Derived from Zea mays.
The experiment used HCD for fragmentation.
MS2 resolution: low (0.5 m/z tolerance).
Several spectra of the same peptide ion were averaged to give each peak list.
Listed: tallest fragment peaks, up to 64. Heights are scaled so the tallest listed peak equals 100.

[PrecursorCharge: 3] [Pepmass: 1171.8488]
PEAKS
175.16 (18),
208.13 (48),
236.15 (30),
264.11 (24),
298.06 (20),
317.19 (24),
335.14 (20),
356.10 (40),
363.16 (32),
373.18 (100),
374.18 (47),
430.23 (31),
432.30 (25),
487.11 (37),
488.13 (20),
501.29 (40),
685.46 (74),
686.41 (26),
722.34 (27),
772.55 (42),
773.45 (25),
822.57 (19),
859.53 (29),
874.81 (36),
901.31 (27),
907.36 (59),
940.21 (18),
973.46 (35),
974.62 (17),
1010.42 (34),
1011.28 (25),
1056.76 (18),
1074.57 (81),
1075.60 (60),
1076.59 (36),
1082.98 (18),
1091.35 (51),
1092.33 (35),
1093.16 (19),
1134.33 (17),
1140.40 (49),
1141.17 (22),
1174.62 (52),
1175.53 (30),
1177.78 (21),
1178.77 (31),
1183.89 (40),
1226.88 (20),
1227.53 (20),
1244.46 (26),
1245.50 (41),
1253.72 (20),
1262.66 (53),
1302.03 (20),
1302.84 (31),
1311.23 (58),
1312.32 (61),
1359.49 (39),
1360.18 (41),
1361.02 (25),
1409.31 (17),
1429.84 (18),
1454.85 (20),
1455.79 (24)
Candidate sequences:
#1 ASDGGGSS(ph)PPPASSPYGRPSS(ph)PLAVTNSSPSQPTR (0.30)
#2 AS(ph)DGGGSSPPPASSPYGRPSS(ph)PLAVTNSSPSQPTR (0.15)
#3 ASDGGGSS(ph)PPPASSPY(ph)GRPSSPLAVTNSSPSQPTR (0.10)
#4 ASDGGGS(ph)SPPPASSPYGRPSS(ph)PLAVTNSSPSQPTR (0.10)
#5 something else (0.35)
Localization is not certain.
Labelled peaks, assuming the first:
175.16	y1
373.18	y3
430.23	y8 2+
501.29	y4
685.46	y6
686.41	y6 iso1
772.55	y7
773.45	y7 iso1
859.53	y8
874.81	y25 3+
973.46	y9
974.62	y9 iso1
1010.42	y19 2+ or y30-H3PO4 3+
1074.57	y10
1075.60	y10 iso1
1091.35	y20 2+ or y21-H3PO4 2+
1140.40	y21 2+
1183.89	y22 2+
1227.53	y23 2+ or y12-NH3
1244.46	y12
1253.72	y24-H2O 2+
1262.66	y24 2+
1311.23	y25 2+
1359.49	y26 2+ or y27-H3PO4 2+
1454.85	y14